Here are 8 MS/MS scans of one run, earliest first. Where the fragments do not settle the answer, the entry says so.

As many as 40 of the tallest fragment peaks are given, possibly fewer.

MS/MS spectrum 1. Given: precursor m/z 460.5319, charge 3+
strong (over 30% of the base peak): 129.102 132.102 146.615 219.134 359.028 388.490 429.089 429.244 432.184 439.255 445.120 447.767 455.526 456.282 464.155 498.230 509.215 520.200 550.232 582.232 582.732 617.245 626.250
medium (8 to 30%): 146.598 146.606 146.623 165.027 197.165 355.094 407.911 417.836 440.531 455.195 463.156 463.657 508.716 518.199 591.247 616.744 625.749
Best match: none found

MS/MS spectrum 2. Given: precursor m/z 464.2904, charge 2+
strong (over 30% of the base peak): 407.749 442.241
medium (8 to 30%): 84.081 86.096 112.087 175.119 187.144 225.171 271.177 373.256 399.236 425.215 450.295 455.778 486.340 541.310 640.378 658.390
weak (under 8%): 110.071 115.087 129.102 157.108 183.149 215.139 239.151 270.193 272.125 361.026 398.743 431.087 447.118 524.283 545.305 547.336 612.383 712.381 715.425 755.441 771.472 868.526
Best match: RIGDVVRI
Match probability: 98%
Formula: C40H74N14O11
Theoretical neutral mass: 926.5661 Da
Precursor mass error: +0.1 ppm
From protein: Ras-related protein Rab-34 (RAB34, Q9BZG1)
Peaks accounted for:
86.096  Imm-L/I
112.087  Imm-R-NH3
270.193  b2
271.177  y2-NH3
272.125  int(GDV)
398.743  b7^2+
425.215  b4-NH3
442.241  b4
455.778  parent-NH3^2+
486.340  y4
524.283  b5-NH3
541.310  b5
612.383  a6
640.378  b6
658.390  y6
771.472  y7

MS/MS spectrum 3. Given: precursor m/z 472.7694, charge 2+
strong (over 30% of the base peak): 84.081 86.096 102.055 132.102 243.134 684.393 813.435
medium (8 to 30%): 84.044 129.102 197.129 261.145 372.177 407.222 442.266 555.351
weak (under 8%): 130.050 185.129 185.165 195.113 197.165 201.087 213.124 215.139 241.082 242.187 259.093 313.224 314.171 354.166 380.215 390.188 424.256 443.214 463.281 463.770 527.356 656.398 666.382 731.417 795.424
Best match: not identified

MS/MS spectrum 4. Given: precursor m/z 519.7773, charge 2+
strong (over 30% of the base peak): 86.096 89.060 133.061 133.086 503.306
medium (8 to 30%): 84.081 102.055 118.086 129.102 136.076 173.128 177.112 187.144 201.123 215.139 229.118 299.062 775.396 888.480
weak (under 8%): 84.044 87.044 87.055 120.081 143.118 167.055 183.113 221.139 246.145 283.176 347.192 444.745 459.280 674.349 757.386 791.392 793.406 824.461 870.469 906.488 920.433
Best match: SLYGGTITIN
Match probability: 90%
Formula: C46H75N11O16
Theoretical neutral mass: 1037.5393 Da
Precursor mass error: +0.7 ppm
From protein: E3 ubiquitin-protein ligase BRE1A (RNF20, Q5VTR2)
Peaks accounted for:
86.096  Imm-L/I
87.055  Imm-N
133.061  y1
136.076  Imm-Y
173.128  a2
183.113  b2-H2O
201.123  b2
229.118  y2-NH3
246.145  y2
347.192  y3
674.349  b7-H2O
775.396  b8-H2O
793.406  b8
888.480  b9-H2O
906.488  b9

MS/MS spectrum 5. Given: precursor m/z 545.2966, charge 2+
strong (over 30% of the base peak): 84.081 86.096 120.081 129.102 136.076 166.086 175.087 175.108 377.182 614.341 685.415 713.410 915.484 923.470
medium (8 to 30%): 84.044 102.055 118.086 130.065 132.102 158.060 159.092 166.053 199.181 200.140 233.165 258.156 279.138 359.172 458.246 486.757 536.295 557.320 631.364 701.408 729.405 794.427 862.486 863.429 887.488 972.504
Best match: no reliable match

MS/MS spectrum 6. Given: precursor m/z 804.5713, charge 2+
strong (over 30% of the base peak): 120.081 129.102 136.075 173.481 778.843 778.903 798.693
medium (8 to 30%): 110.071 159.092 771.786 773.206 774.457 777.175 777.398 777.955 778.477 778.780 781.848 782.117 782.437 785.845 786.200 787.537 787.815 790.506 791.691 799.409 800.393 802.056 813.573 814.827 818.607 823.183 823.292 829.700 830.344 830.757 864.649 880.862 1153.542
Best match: unassigned

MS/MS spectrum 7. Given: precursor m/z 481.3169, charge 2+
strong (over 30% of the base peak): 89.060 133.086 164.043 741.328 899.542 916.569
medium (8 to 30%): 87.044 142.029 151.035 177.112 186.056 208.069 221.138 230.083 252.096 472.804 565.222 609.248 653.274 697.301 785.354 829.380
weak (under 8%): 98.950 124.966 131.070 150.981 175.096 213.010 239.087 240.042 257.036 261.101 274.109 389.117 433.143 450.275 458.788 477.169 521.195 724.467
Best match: unknown

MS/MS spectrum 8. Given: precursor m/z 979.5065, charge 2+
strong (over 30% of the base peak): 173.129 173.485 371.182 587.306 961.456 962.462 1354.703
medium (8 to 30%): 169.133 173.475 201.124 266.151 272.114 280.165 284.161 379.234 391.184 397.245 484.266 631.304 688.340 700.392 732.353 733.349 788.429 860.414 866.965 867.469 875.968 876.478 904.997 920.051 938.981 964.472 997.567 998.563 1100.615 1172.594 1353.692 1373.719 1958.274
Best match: none found

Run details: The sample was sourced from Homo sapiens. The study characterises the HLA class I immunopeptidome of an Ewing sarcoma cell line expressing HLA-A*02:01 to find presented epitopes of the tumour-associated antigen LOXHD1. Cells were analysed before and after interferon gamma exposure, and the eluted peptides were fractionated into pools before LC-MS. Experimental condition: run type: fraction series; strain: SK-N-MC expressing HLA-A*02:01; material: cells; health: Ewing sarcoma; treatment: interferon gamma; dose: 100 IU/mL; time: 24 h; extract: HLA class I peptides (bb7.2 immunoprecipitation); fraction: 9. These peptides were analyzed without prior protease digestion. Instrument: Orbitrap Fusion, HCD.